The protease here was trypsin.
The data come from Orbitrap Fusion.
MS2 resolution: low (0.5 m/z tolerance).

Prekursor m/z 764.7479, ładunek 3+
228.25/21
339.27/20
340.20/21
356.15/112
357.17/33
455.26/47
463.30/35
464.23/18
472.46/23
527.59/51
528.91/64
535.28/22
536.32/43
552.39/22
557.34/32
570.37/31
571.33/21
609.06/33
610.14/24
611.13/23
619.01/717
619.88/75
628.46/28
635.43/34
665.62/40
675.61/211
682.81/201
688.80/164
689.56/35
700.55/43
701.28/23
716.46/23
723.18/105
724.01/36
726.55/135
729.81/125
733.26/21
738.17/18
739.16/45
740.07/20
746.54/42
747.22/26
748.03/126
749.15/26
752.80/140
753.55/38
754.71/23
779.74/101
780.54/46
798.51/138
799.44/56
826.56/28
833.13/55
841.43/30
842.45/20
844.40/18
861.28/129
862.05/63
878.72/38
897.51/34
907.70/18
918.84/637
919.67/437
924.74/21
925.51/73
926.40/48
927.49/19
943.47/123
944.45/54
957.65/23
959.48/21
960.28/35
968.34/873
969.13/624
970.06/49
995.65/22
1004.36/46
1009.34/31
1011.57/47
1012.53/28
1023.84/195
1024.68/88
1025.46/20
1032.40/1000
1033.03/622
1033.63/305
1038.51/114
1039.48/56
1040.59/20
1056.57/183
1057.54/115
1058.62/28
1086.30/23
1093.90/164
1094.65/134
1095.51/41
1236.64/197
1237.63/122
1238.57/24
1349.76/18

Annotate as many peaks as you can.
528.91  b9++
570.37  y9++
619.01  y10++
628.46  b5
635.43  y5
675.61  y11++
748.03  b13++
798.51  y6
799.44  y6 iso1
833.13  y14++
844.40  b7
897.51  y7
925.51  b8-H2O
943.47  b8
944.45  b8 iso1
1011.57  y8
1012.53  y8 iso1
1038.51  b9-H2O
1039.48  b9-H2O iso1
1056.57  b9
1057.54  b9 iso1
1236.64  y10
1237.63  y10 iso1
1349.76  y11

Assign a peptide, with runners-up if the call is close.
VWTLQESVLPQNVYFLVEK - very strong, 99%

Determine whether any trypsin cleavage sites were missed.
No missed sites.